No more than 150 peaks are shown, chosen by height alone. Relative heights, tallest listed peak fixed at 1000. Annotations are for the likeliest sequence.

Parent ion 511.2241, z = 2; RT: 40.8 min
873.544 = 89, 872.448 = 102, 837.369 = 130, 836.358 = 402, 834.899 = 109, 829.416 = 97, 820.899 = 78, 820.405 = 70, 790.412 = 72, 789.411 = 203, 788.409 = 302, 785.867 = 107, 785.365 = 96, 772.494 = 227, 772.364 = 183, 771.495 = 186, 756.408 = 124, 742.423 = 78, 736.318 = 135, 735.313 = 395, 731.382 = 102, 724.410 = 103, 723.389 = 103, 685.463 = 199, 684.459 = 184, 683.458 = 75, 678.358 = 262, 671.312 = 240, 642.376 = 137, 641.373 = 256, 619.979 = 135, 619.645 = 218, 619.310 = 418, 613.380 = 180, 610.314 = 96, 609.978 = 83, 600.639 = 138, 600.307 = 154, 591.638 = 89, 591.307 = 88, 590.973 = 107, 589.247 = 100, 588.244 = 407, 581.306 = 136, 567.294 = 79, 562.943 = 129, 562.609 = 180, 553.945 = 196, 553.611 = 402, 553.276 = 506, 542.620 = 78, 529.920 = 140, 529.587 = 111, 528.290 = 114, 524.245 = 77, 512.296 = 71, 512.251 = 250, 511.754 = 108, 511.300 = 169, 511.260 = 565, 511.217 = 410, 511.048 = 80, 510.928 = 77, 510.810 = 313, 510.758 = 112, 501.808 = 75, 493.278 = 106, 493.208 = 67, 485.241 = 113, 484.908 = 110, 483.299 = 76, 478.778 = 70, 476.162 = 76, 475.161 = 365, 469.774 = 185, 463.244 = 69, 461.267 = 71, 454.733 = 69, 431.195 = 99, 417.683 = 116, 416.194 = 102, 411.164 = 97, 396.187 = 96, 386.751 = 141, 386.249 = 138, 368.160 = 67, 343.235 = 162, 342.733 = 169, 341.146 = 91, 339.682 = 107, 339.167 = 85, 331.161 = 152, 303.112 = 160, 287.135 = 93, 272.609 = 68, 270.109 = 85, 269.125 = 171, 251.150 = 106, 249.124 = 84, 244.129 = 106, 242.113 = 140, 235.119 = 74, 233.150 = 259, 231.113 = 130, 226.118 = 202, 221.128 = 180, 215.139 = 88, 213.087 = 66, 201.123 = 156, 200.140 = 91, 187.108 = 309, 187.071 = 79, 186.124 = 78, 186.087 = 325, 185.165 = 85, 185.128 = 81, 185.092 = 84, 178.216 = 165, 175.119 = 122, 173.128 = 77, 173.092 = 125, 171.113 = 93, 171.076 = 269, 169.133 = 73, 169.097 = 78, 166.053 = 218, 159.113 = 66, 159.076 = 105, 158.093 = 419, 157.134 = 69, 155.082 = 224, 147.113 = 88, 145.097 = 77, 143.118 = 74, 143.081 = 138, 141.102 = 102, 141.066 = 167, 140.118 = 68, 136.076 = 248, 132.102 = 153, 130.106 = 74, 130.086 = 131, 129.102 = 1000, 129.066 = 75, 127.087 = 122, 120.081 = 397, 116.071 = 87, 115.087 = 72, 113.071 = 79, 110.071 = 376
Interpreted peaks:
166.05,y1+
303.11,y2+
475.16,y4+
588.24,y5+
735.31,y6+
368.16,y6++
836.36,y7+
186.09,b2+
287.14,b3+
411.16,y4-CH4SO+
524.25,y5-CH4SO+
671.31,y6-CH4SO+
772.36,y7-CH4SO+
269.13,b3-H2O+
270.11,b3-NH3+
416.19,b4-H2O+
158.09,a2+
110.07,Imm-H
120.08,Imm-F
476.16,y4+ isotope
589.25,y5+ isotope
736.32,y6+ isotope
837.37,y7+ isotope
Shortlist: {"NATFIGDHM[Oxidation]": "99%"}
PTMs: oxidation on M9
Elemental formula: C43H64N12O15S
Theoretical neutral mass: 1020.4335 Da
Matched intensity: 21%
From protein: WD repeat-containing protein 7 (WDR7, Q9Y4E6)
Location: 906-914
Taxon: Homo sapiens
Observed mass: 1020.434 Da

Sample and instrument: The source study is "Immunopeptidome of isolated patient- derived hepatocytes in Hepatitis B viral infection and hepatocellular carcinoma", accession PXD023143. Derived from Homo sapiens. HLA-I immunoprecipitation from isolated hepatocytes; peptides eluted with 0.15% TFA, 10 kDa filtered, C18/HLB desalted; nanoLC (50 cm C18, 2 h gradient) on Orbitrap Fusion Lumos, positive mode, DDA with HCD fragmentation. Experimental condition: extract: HLA-I bound peptides (immunoprecipitation). Which protease was used? None; the peptides were measured undigested. Fragmentation was carried out by HCD, with Orbitrap Fusion Lumos as the instrument.